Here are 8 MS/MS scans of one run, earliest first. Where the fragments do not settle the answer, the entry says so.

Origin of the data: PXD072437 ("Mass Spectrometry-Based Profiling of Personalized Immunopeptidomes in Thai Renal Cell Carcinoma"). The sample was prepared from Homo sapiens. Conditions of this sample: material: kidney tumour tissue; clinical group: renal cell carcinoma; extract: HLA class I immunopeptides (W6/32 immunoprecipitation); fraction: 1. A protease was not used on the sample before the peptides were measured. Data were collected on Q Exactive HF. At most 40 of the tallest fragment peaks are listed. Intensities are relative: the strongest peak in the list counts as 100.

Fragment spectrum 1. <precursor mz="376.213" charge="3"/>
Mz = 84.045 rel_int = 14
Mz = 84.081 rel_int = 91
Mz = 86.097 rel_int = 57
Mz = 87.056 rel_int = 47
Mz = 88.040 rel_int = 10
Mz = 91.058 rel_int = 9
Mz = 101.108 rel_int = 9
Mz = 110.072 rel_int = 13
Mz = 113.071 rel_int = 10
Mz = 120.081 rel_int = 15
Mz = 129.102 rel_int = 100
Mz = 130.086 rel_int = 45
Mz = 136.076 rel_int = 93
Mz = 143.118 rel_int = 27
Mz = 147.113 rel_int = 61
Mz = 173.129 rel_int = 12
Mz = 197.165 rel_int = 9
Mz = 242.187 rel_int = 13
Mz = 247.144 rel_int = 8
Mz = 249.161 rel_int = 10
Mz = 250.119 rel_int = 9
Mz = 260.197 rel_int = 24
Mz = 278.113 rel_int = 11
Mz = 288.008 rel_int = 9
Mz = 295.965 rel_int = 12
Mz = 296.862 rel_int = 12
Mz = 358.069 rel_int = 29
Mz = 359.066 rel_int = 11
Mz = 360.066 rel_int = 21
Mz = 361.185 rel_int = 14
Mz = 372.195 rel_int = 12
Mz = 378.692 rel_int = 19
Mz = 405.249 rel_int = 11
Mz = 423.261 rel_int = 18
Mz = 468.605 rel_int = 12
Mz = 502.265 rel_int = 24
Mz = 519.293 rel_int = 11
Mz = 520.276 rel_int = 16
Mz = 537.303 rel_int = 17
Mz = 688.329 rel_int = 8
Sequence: KIYNANYLK
Confidence: 0.99
Alternative assignments: none
Modified residues: none | Molecular formula: C53H83N13O14 | Precursor neutral mass: 1125.617 Da
Labelled peaks: y1 = 147.113, y2 = 260.197, y3 = 423.261, y4 = 537.303, b2 = 242.187, b3 = 405.249, b4 = 519.293, y1-H2O = 129.102, y1-NH3 = 130.086, y4-NH3 = 520.276, b4-NH3 = 502.265, a1 = 101.108, int(YN-CO) = 250.119, int(YN) = 278.113, K-NH3 immonium = 84.081, L/I immonium = 86.097, N immonium = 87.056, Y immonium = 136.076

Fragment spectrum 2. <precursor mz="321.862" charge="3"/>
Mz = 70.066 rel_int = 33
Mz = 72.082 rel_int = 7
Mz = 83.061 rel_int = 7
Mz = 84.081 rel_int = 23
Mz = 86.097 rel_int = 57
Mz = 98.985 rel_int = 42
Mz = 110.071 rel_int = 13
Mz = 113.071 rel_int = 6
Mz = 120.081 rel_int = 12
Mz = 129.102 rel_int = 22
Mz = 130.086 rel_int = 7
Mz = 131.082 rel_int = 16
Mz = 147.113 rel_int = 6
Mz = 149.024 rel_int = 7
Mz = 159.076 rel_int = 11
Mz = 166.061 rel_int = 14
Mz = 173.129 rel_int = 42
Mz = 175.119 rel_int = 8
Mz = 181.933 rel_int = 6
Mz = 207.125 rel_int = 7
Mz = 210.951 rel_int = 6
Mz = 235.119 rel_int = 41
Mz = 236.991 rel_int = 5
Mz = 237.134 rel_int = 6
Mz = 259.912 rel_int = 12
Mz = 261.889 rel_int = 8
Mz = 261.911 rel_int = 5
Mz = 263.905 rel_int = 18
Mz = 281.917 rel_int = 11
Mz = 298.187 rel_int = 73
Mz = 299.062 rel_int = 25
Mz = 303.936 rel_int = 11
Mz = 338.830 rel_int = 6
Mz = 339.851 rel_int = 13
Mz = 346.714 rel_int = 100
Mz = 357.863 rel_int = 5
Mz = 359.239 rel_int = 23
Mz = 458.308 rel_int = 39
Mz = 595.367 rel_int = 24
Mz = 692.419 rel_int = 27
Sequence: ASIPHVIAR
Confidence: 0.99
Alternative assignments: none
Modified residues: none | Molecular formula: C43H74N14O11 | Precursor neutral mass: 962.564 Da
Labelled peaks: y1 = 175.119, y3 = 359.239, y4 = 458.308, y5 = 595.367, y5++ = 298.187, y6 = 692.419, y6++ = 346.714, b2 = 159.076, a2 = 131.082, int(PH-CO) = 207.125, int(PH) = 235.119, int(HV) = 237.134, P immonium = 70.066, V immonium = 72.082, L/I immonium = 86.097, H immonium = 110.071

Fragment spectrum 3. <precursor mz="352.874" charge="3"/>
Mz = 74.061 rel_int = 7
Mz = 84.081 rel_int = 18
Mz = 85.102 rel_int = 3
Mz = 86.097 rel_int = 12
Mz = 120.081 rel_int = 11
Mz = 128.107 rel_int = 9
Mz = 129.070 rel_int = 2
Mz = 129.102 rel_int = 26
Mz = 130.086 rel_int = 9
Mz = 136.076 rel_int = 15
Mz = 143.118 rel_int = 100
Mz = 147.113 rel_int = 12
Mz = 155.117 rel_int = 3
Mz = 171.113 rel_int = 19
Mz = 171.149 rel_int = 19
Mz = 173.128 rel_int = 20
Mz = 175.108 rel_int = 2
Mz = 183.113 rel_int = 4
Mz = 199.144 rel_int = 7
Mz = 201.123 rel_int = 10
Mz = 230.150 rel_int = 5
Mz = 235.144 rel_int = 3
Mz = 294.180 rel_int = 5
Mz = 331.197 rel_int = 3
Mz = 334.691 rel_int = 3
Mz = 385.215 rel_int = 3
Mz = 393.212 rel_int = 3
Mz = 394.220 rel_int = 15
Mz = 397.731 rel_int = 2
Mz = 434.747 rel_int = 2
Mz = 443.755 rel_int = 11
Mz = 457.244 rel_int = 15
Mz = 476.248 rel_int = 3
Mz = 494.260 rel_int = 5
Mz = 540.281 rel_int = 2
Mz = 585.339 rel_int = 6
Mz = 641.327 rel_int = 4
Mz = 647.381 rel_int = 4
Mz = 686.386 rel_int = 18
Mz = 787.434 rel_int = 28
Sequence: AVVTTKYFK
Confidence: 0.99
Alternative assignments: none
Modified residues: none | Molecular formula: C51H81N11O13 | Precursor neutral mass: 1055.600 Da
Labelled peaks: y1 = 147.113, y1++ = 74.061, y2 = 294.180, y3 = 457.244, y4 = 585.339, y5 = 686.386, y6 = 787.434, y6++ = 394.220, y7++ = 443.755, b2 = 171.113, y1-H2O = 129.102, y1-NH3 = 130.086, y5-H2O++ = 334.691, y6-H2O++ = 385.215, y7-H2O++ = 434.747, a2 = 143.118, int(VV-CO) = 171.149, int(VT-CO) = 173.128, int(VT-H2O) = 183.113, int(VV) = 199.144, int(VT) = 201.123, int(TK) = 230.150, int(TTK) = 331.197, int(TKY) = 393.212, int(TTKY) = 494.260, int(TKYF) = 540.281, K-NH3 immonium = 84.081, F immonium = 120.081, Y immonium = 136.076

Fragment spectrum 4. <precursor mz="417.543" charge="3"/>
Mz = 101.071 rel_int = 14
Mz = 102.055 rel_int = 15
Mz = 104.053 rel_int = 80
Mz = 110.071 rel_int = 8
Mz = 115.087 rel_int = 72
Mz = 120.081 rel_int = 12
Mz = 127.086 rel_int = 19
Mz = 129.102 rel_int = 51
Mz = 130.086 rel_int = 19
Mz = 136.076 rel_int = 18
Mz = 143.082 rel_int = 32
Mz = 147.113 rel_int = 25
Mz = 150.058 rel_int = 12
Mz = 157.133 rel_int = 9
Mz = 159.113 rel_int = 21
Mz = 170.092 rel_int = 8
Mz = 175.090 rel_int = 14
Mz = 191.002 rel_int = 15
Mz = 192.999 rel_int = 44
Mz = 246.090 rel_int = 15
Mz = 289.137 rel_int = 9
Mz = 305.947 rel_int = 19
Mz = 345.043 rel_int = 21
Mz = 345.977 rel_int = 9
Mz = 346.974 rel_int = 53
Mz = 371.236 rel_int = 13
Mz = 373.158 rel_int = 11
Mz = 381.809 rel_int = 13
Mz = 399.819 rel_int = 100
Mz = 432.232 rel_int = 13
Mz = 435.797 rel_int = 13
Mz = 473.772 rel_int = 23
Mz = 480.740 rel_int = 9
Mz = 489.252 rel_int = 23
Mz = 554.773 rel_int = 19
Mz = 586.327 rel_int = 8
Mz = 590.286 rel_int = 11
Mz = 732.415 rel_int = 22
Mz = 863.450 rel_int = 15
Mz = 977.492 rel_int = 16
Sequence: AAMNMGRPFQK
Confidence: 0.99
Alternative assignments: none
Modified residues: none | Molecular formula: C53H87N17O14S2 | Precursor neutral mass: 1249.607 Da
Labelled peaks: y1 = 147.113, y6 = 732.415, y7 = 863.450, y7++ = 432.232, y8 = 977.492, y8++ = 489.252, y9++ = 554.773, y10++ = 590.286, b2 = 143.082, y1-H2O = 129.102, y1-NH3 = 130.086, y8-NH3++ = 480.740, a2 = 115.087, Q immonium = 101.071, M immonium = 104.053, F immonium = 120.081

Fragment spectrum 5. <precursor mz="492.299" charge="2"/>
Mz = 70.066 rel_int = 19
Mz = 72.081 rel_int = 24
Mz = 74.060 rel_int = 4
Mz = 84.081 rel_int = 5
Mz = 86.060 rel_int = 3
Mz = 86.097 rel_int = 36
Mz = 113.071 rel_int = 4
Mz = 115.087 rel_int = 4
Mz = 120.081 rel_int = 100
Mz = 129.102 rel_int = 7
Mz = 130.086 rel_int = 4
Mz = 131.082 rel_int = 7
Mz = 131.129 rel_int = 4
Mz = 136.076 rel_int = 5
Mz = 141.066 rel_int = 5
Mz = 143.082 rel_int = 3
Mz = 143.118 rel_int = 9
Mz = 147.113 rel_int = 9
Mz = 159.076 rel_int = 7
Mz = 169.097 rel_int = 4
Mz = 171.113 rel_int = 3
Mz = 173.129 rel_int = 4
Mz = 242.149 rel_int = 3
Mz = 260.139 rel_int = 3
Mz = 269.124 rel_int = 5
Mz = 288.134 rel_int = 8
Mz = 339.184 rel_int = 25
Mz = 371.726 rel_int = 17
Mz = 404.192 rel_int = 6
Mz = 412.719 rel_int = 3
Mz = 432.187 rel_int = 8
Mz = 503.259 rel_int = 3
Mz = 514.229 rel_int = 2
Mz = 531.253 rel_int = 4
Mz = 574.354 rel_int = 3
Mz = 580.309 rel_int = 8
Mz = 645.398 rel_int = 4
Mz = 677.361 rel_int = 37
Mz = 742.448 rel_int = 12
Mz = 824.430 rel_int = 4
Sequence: GAIPAAIATAK
Confidence: 0.90
Alternative assignments: none
Modified residues: none | Molecular formula: C44H78N12O13 | Precursor neutral mass: 982.583 Da
Labelled peaks: y1 = 147.113, y6 = 574.354, y7 = 645.398, y8 = 742.448, y8++ = 371.726, b3 = 242.149, y1-H2O = 129.102, y1-NH3 = 130.086, P immonium = 70.066, T immonium = 74.060, K-NH3 immonium = 84.081, L/I immonium = 86.097

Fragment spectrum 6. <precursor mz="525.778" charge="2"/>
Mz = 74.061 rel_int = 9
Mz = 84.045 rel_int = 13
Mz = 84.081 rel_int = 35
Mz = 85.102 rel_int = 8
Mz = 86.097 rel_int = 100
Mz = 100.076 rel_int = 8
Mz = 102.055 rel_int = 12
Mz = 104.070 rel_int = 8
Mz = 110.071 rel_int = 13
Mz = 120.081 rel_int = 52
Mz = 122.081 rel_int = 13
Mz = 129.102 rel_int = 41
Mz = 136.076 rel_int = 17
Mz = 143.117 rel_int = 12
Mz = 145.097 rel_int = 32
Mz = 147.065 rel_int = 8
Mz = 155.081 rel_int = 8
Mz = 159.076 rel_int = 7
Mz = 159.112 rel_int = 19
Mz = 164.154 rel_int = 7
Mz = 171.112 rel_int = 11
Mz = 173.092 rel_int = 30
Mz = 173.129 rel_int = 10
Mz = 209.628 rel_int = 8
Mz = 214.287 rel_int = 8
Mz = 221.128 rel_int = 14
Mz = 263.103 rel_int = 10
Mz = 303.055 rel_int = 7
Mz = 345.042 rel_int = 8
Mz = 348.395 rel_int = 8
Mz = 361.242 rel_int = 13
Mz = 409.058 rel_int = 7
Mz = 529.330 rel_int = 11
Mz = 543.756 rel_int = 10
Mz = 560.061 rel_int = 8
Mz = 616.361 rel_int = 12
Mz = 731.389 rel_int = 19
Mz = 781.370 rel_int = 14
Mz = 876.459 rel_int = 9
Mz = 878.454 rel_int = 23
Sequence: ATFDSPATLK
Confidence: 0.90
Alternative assignments: none
Modified residues: none | Molecular formula: C47H75N11O16 | Precursor neutral mass: 1049.541 Da
Labelled peaks: y3 = 361.242, y5 = 529.330, y6 = 616.361, y7 = 731.389, y8 = 878.454, b2 = 173.092, y1-H2O = 129.102, b2-H2O = 155.081, a2 = 145.097, int(FD) = 263.103, T immonium = 74.061, K-NH3 immonium = 84.081, L/I immonium = 86.097, F immonium = 120.081

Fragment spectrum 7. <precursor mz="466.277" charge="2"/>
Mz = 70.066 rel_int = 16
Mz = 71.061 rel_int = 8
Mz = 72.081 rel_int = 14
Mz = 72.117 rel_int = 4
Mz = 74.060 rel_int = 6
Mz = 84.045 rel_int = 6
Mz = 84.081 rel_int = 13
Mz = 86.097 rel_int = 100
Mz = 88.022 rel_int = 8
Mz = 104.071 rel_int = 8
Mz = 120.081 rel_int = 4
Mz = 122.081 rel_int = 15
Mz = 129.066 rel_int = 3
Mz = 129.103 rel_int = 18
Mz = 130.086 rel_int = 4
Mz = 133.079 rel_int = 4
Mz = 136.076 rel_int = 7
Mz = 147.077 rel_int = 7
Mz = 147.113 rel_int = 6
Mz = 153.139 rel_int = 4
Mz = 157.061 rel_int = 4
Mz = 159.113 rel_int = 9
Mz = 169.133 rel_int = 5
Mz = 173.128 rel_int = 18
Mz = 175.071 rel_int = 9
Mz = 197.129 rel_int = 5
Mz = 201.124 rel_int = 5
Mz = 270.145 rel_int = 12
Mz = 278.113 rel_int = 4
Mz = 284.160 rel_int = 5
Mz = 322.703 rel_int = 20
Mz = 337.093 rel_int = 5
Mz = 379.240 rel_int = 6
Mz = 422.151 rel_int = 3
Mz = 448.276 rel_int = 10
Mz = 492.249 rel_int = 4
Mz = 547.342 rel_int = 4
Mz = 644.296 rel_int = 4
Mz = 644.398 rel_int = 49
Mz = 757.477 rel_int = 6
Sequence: SSLPVSLTK
Confidence: 0.99
Alternative assignments: none
Modified residues: none | Molecular formula: C41H74N10O14 | Precursor neutral mass: 930.539 Da
Labelled peaks: y1 = 147.113, y4 = 448.276, y5 = 547.342, y6 = 644.398, y6++ = 322.703, y7 = 757.477, y7++ = 379.240, b2 = 175.071, y1-H2O = 129.103, y1-NH3 = 130.086, b2-H2O = 157.061, b3-H2O = 270.145, a2 = 147.077, int(PV-CO) = 169.133, int(SL-CO) = 173.128, int(PV) = 197.129, int(SL) = 201.124, int(PVS) = 284.160, P immonium = 70.066, V immonium = 72.081, T immonium = 74.060, K-NH3 immonium = 84.081, L/I immonium = 86.097

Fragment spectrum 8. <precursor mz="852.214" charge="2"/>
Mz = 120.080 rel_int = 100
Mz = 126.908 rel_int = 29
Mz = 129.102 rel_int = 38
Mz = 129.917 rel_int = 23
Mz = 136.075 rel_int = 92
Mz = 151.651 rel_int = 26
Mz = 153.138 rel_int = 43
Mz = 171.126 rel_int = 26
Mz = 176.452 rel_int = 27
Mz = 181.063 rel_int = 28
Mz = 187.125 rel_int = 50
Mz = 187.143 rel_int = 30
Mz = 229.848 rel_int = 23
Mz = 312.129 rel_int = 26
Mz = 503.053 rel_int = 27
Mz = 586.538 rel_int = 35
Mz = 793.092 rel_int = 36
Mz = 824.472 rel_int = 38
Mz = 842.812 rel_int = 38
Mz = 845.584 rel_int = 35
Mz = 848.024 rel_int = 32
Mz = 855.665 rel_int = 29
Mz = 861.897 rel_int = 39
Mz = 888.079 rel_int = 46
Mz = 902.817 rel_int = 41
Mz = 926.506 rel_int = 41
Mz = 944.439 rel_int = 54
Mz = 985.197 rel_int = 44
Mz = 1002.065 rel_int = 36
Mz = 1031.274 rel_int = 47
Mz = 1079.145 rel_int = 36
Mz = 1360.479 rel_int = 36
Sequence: no reliable match
Precursor neutral mass: 1702.413 Da